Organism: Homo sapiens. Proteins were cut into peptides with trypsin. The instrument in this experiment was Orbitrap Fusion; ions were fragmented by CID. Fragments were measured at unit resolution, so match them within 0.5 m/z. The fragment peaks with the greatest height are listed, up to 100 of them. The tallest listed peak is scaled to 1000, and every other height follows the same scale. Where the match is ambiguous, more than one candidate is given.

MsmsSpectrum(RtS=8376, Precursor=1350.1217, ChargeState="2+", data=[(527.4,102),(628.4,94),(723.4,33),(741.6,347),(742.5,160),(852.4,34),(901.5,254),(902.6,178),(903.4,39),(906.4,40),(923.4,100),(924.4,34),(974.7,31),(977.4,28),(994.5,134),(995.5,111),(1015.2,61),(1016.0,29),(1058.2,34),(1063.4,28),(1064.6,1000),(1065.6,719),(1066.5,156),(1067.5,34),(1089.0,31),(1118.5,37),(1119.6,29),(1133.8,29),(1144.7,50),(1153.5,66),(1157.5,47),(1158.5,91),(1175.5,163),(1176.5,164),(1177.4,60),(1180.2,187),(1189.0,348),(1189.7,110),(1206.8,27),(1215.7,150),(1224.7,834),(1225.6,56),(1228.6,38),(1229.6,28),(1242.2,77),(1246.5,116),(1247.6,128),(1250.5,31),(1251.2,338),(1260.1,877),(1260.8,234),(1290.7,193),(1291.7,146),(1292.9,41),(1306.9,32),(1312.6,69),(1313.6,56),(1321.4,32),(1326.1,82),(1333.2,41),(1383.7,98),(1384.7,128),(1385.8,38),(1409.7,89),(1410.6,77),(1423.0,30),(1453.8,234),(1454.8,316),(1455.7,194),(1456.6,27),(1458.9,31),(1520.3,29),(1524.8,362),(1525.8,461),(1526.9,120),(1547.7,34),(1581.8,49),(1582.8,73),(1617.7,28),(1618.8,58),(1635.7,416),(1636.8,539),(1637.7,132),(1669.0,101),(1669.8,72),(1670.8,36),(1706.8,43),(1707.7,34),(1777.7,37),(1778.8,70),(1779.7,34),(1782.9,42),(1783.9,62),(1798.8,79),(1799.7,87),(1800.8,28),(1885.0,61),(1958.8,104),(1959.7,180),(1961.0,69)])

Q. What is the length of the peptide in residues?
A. 22 residues.

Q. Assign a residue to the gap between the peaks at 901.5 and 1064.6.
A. The step is 163.1; tyrosine (Y) has residue mass 163.1 and matches it.

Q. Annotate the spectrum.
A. 527.4 b3 | 628.4 b4 | 723.4 b5-H2O | 741.6 b5 | 742.5 b5 13C | 901.5 b6 | 902.6 b6 13C | 1064.6 b7 | 1065.6 b7 13C | 1118.5 y10 | 1119.6 y10 13C | 1133.8 a8 | 1157.5 y11-H2O | 1158.5 y11-NH3 | 1175.5 y11 | 1228.6 y12-H2O | 1246.5 y12 | 1290.7 b9 | 1291.7 b9 13C | 1409.7 y13 | 1410.6 y13 13C | 1453.8 b10 | 1524.8 b11 | 1581.8 b12 | 1617.7 y15-H2O | 1635.7 y15 | 1669.0 b13 | 1669.8 b13 13C | 1782.9 b14 | 1798.8 y16 | 1799.7 y16 13C | 1958.8 y17

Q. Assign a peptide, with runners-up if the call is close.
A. [+229.1629]-SPLTIC[+57.0215]YPEYAGSNTYEEAAAY (almost certain, 99%)

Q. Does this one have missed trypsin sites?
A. No missed sites.

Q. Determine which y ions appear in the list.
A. y10, y11, y12, y13, y15, y16 and y17.

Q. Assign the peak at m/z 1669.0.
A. The identity of the m/z 1669.0 peak is b13: the first 13 residues (SPLTICYPEYAGS), charge 1+.

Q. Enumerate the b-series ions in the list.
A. b3, b4, b5, b6, b7, b9, b10, b11, b12, b13 and b14.